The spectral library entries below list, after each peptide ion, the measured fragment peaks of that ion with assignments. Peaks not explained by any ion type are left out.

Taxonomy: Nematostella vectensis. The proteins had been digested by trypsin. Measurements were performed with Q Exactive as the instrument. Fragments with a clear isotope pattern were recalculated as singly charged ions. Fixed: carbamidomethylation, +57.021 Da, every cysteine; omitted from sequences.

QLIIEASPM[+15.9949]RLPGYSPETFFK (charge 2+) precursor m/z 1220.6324
'214.155': 57 <a_2>
'242.150': 81 <b_2>
'294.182': 60 <y_2>
'355.234': 98 <b_3>
'441.248': 40 <y_3>
'451.288': 13 <b_4-NH3>
'468.317': 15 <b_4>
'542.298': 56 <y_4>
'668.398': 10 <b_6>
'755.423': 13 <b_7>
'768.393': 83 <y_6>
'855.432': 63 <y_7>
'1172.565': 100 <y_10>
How sure: confident

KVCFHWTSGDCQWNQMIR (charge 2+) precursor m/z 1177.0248
'175.119': 3 <y_1>
'324.144': 1 <internal HW>
'445.165': 4 <internal CFH>
'644.331': 4 <y_5-NH3>
'672.328': 8 <b_5>
'830.410': 2 <y_6-NH3>
'858.406': 4 <b_6>
'909.896': 2 <y_14 2+>
'959.447': 1 <b_7>
'1112.970': 1 <y_17 2+>
'1135.514': 11 <y_8>
'1218.528': 3 <b_10>
'1307.568': 1 <y_10>
'1394.590': 10 <y_11>
'1495.639': 16 <y_12>
'1681.722': 18 <y_13>
'1818.771': 9 <y_14>
'1965.816': 3 <y_15>
'2125.884': 7 <y_16>
'2353.038': 100 <precursor>
How sure: confident

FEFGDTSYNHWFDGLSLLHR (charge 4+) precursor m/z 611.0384
'171.077': 2 <internal TS-H2O>
'173.056': 3 <internal GD>
'173.129': 11 <internal LS-CO>
'175.119': 21 <y_1>
'177.102': 10 <internal FG-CO>
'189.087': 3 <internal TS>
'201.123': 4 <internal LS>
'205.097': 12 <internal FG>
'249.123': 100 <a_2>
'252.109': 3 <internal NH>
'259.108': 6 <b_2-H2O>
'277.118': 59 <b_2>
'312.181': 29 <y_2>
'320.124': 15 <internal FGD>
'398.247': 3 <y_7 2+>
'421.170': 2 <internal FGDT>
'425.262': 36 <y_3>
'538.346': 22 <y_4>
'608.351': 2 <y_5-NH3>
'625.378': 73 <y_5>
'738.461': 6 <y_6>
'747.883': 9 <y_12 2+>
'795.482': 35 <y_7>
'910.512': 26 <y_8>
'923.462': 16 <y_15 2+>
'972.462': 6 <y_16-NH3 2+>
'1000.479': 5 <y_17-H2O 2+>
'1057.576': 32 <y_9>
'1243.654': 20 <y_10>
'1380.713': 15 <y_11>
'1657.825': 14 <y_13>
'1726.853': 6 <y_14-H2O>
'1744.861': 27 <y_14>
'1960.924': 16 <y_16>
'2000.919': 14 <y_17-NH3>
'2017.947': 51 <y_17>
How sure: confident

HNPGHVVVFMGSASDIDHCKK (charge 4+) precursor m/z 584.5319
'171.149': 14 <internal VV-CO>
'199.144': 10 <internal VV>
'219.149': 8 <internal VF-CO>
'235.083': 4 <b_2-NH3>
'247.144': 5 <internal VF>
'251.121': 7 <internal FM-CO>
'252.109': 17 <b_2>
'279.117': 3 <internal FM>
'292.140': 4 <internal PGH>
'346.211': 4 <internal VVF>
'391.209': 4 <internal PGHV>
'406.183': 10 <b_4>
'435.241': 8 <y_3>
'490.281': 4 <internal PGHVV>
'501.737': 2 <y_8 2+>
'515.247': 17 <a_5>
'537.256': 4 <y_9 2+>
'543.242': 100 <b_5>
'572.297': 24 <y_4>
'614.315': 14 <a_6>
'642.310': 89 <b_6>
'687.324': 14 <y_5>
'713.384': 12 <a_7>
'741.378': 63 <b_7>
'800.408': 16 <y_6>
'812.453': 7 <a_8>
'840.448': 42 <b_8>
'882.409': 8 <b_17 2+>
'915.435': 8 <y_7>
'959.519': 5 <a_9>
'984.463': 2 <y_8-H2O>
'987.515': 17 <b_9>
'1002.465': 14 <y_8>
'1073.500': 8 <y_9>
'1118.551': 3 <b_10>
'1160.535': 13 <y_10>
'1175.571': 4 <b_11>
'1199.545': 10 <y_11-H2O>
'1217.557': 53 <y_11>
'1244.602': 6 <b_12-H2O>
'1262.607': 2 <b_12>
'1330.587': 9 <y_12-H2O>
'1348.597': 39 <y_12>
'1477.653': 11 <y_13-H2O>
'1495.664': 46 <y_13>
'1576.720': 7 <y_14-H2O>
'1594.732': 30 <y_14>
'1675.786': 3 <y_15-H2O>
'1693.799': 17 <y_15>
'2084.003': 5 <y_19>
'2335.105': 17 <precursor>
How sure: confident

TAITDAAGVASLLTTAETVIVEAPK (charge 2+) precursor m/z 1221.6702
'173.092': 3 <b_2>
'244.165': 16 <y_2>
'286.177': 5 <b_3>
'299.170': 6 <internal AAGV>
'315.203': 12 <y_3>
'359.156': 3 <internal TDAA>
'369.214': 2 <b_4-H2O>
'444.245': 16 <y_4>
'484.242': 8 <b_5-H2O>
'502.251': 6 <b_5>
'543.320': 18 <y_5>
'555.278': 12 <b_6-H2O>
'573.289': 9 <b_6>
'626.315': 13 <b_7-H2O>
'644.326': 13 <b_7>
'656.402': 16 <y_6>
'683.336': 25 <b_8-H2O>
'701.347': 21 <b_8>
'772.418': 6 <a_9>
'782.400': 15 <b_9-H2O>
'800.412': 30 <b_9>
'853.445': 7 <b_10-H2O>
'856.513': 6 <y_8>
'871.448': 11 <b_10>
'940.473': 8 <b_11-H2O>
'958.488': 3 <b_11>
'985.556': 16 <y_9>
'1053.554': 8 <b_12-H2O>
'1056.587': 25 <y_10>
'1157.639': 27 <y_11>
'1258.687': 61 <y_12>
'1371.773': 70 <y_13>
'1484.849': 22 <y_14>
'1571.886': 67 <y_15>
'1625.886': 5 <y_16-NH3>
'1642.922': 100 <y_16>
'1741.988': 11 <y_17>
'1799.020': 39 <y_18>
'1870.047': 17 <y_19>
How sure: confident